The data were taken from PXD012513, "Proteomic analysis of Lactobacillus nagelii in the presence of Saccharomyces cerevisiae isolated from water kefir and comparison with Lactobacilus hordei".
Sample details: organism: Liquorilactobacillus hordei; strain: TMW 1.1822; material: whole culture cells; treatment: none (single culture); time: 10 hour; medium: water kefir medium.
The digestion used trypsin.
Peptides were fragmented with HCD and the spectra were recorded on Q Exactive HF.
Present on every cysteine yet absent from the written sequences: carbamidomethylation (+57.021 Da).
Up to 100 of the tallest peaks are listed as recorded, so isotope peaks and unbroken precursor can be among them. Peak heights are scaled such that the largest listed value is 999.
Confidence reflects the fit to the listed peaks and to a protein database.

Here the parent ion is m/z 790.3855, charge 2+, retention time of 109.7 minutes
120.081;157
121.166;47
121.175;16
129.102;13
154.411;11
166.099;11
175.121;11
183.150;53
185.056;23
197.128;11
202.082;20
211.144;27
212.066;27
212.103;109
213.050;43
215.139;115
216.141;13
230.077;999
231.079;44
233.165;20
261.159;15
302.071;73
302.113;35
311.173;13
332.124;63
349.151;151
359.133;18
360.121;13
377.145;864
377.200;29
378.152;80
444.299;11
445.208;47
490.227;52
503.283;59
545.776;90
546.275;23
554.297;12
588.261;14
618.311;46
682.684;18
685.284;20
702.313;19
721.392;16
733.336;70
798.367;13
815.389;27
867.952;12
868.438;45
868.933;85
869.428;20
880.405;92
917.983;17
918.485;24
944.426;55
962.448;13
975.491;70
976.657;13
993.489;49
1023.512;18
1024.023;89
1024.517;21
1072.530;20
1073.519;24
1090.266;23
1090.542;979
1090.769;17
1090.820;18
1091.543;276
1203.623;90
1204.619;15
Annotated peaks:
- immonium F, 120.08
- y1-H2O, 129.10
- internal-LP-CO, 183.15
- a2, 202.08
- internal-LP, 211.14
- b2-H2O, 212.07
- b2-NH3, 213.05
- b2, 230.08
- b2 M+1, 231.08
- internal-FL-CO, 233.17
- internal-FL, 261.16
- a3, 349.15
- b3-H2O, 359.13
- b3-NH3, 360.12
- b3, 377.15
- b3 M+1, 378.15
- b4, 490.23
- y4, 503.28
- y9(2+), 545.78
- y9(2+) M+1, 546.28
- y5, 618.31
- internal-PLFDDN, 702.31
- y6, 733.34
- y7, 880.41
- y8, 993.49
- y9-H2O, 1072.53
- y9-NH3, 1073.52
- y9, 1090.54
- y9 M+1, 1091.54
- y10, 1203.62
- y10 M+1, 1204.62
Peptide call: DNFLPLFDDNLEK
Confidence: secure, 99%
Chemical formula: C72H106N16O24
Theoretical neutral mass: 1578.7566 Da
Bond coverage: 8 of 12
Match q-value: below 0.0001
From protein: Phosphoglycerate dehydrogenase (BSQ49_04515, A0A3S6QNG4)
Observed mass: 1578.756 Da